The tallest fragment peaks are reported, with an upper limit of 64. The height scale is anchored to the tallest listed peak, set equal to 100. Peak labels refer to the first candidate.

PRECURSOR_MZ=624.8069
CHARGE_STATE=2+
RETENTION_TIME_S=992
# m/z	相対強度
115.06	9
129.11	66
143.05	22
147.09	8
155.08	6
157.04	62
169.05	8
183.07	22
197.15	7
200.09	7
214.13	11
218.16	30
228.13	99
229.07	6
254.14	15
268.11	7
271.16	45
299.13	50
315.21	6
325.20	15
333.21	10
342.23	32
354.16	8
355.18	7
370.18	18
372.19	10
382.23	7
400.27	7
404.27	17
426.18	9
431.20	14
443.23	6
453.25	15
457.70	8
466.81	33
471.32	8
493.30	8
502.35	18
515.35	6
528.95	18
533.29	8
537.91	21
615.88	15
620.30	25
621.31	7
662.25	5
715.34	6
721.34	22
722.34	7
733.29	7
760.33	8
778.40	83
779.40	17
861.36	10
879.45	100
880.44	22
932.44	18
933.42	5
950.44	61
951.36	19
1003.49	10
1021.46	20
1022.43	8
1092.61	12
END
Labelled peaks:
129.11 → a2
147.09 → y1
157.04 → b2
218.16 → y2
228.13 → b3
271.16 → a4
299.13 → b4
315.21 → y3-H2O
333.21 → y3
342.23 → a5
370.18 → b5
404.27 → y4
443.23 → a6
453.25 → b6-H2O
466.81 → y10-H2O++
471.32 → b6
502.35 → y11-H2O++
515.35 → y5-H2O
533.29 → y5
537.91 → y12-H2O++
615.88 → precursor-H2O++
620.30 → y6
621.31 → y6 13C
721.34 → y7
722.34 → y7 13C
760.33 → y8-H2O
778.40 → y8
779.40 → y8 13C
861.36 → y9-H2O
879.45 → y9
880.44 → y9 13C
932.44 → y10-H2O
950.44 → y10
951.36 → y10 13C
1003.49 → y11-H2O or a12
1021.46 → y11
1022.43 → y11 13C
1092.61 → y12
Best match: GVAAATGTSEADAK
Conf.: almost certain, 99%
Modified residues: none
Theoretical neutral mass: 1247.5994 Da
Matched intensity: 80%
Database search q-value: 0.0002
Measured neutral mass: 1247.599 Da

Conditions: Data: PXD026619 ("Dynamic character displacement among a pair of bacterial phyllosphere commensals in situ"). Organisms in this study: Rhizobium sp. Leaf68 and Sphingomonas sp. Leaf257. The proteins were cleaved with trypsin. Setup: Orbitrap Fusion, HCD. Fragments were measured at unit resolution, so match them within 0.5 m/z.